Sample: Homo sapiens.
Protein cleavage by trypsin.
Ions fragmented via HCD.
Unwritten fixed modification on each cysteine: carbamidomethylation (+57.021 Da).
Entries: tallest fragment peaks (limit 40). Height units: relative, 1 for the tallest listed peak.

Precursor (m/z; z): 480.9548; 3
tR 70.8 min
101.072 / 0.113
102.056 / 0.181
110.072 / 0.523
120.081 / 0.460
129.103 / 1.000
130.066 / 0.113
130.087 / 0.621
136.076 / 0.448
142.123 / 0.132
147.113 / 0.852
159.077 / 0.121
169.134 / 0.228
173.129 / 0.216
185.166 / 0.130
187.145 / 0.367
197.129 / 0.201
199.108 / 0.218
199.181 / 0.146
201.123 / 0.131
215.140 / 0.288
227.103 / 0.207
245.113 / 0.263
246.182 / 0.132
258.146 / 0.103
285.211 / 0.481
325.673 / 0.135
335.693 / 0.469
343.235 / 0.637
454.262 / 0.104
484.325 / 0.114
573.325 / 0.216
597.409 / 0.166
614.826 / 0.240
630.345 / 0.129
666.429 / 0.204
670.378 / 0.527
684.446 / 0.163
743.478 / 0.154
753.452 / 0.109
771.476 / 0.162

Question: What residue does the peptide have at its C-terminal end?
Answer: That is lysine (K).

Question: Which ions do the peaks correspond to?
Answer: y1+ +K 147.113; y2+ +V 246.182; y3+ +P 343.235; y5+ +TE 573.325; y6+ +P 670.378; y6++ 335.693; b4+ 484.325; b5+ +L 597.409; b6+ +S 684.446; b7+ +S 771.476; y1-H2O+ 129.103; y1-NH3+ 130.087; y4-H2O+ 454.262; b6-H2O+ 666.429; a2+ 199.181; a7+ 743.478; internal-PV-CO 169.134; internal-LS-CO 173.129; internal-TL-CO 187.145; internal-PV 197.129; internal-PT 199.108; internal-LS 201.123; internal-TL 215.140; internal-EP 227.103; imm. E 102.056

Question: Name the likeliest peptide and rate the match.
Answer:
1) LLRTLSSPTEPVK | very strong, 99%